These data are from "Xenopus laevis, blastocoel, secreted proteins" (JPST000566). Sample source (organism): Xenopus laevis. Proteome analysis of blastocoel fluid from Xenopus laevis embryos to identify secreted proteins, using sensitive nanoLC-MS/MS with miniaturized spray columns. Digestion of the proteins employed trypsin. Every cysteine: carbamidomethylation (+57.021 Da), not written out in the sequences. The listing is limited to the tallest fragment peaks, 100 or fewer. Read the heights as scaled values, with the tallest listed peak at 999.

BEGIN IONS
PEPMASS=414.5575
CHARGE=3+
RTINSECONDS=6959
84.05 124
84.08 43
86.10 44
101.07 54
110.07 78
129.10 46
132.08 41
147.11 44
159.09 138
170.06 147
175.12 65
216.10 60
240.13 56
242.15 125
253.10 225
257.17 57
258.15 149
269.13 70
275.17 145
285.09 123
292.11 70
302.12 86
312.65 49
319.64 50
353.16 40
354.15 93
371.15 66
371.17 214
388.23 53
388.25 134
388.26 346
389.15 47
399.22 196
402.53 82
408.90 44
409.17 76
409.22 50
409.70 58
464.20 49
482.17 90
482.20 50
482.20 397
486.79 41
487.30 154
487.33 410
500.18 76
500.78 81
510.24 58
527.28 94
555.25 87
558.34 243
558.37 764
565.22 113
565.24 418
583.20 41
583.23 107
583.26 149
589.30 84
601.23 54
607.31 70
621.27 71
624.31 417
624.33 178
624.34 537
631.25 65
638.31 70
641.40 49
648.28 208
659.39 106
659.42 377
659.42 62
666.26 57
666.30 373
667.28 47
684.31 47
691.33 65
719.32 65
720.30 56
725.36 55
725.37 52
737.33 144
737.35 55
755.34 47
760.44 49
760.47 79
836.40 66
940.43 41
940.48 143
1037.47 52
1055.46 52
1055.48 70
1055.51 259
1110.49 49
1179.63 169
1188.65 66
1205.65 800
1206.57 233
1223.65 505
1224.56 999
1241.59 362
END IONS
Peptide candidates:
1) HDTQTTAVLQK	99%
Formula: C52H88N16O19
Monoisotopic mass: 1240.6412 Da
Share of listed intensity explained: 31%
Cleavages seen: 9 of 10
Source protein: LOC398743 protein (upk3a.L, Q75W53)
Position in protein: 230-240
Taxon: Xenopus laevis
Observed mass: 1240.651 Da
Order not shown by the fragments: H1-D2
Peak annotations: 84.05 (imm Q-NH3) | 84.08 (imm K-NH3) | 86.10 (imm L/I) | 101.07 (imm Q) | 110.07 (imm H) | 147.11 (y1) | 253.10 (b2) | 257.17 (y2-H2O) | 258.15 (y2-NH3) | 275.17 (y2) | 354.15 (b3) | 388.26 (y3) | 464.20 (b4-H2O) | 482.20 (b4) | 486.79 (y9-NH3^2+) | 487.33 (y4) | 558.37 (y5) | 565.24 (b5-H2O) | 583.26 (b5) | 641.40 (y6-H2O) | 659.42 (y6) | 666.30 (b6-H2O) | 667.28 (b6-NH3) | 684.31 (b6) | 737.33 (b7-H2O) | 755.34 (b7) | 760.47 (y7) | 836.40 (b8-H2O)